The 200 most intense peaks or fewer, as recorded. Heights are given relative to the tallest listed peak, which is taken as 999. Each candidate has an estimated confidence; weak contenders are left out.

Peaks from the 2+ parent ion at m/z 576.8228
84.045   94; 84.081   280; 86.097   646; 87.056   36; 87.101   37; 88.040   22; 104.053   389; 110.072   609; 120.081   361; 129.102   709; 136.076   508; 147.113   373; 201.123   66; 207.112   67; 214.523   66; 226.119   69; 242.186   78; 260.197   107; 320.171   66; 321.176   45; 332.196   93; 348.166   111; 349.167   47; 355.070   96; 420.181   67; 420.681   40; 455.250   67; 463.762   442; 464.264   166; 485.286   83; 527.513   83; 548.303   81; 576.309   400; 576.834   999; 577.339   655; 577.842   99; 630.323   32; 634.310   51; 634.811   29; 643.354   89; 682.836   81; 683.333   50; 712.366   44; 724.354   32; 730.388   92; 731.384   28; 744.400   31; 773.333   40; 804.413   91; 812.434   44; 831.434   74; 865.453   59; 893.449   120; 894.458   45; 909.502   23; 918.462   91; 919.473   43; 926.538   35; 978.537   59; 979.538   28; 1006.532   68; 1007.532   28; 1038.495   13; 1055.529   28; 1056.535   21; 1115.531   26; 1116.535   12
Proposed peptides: {"SRSALQSYLK": 0.99}
Chemical formula: C50H85N15O16
Monoisotopic mass: 1151.6299 Da
Explained intensity: 37%
Fragment assignments:
m/z 84.045: Imm-Q-NH3
m/z 84.081: Imm-K-NH3
m/z 86.097: Imm-L/I
m/z 87.101: Imm-L/I iso1
m/z 129.102: y1-H2O
m/z 136.076: Imm-Y
m/z 147.113: y1
m/z 242.186: y2-H2O
m/z 260.197: y2
m/z 455.250: y8++
m/z 643.354: b6
m/z 712.366: b7-H2O
m/z 730.388: b7
m/z 731.384: b7 iso1
m/z 865.453: a8
m/z 893.449: b8
m/z 894.458: b8 iso1
m/z 909.502: y8
m/z 978.537: a9
m/z 979.538: a9 iso1
m/z 1006.532: b9
m/z 1007.532: b9 iso1

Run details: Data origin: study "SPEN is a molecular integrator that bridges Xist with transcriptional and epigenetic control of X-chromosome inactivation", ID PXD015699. Origin (species): Mus musculus. Protease for the digest: trypsin. Spectra from Q Exactive HF-X, fragmentation method HCD.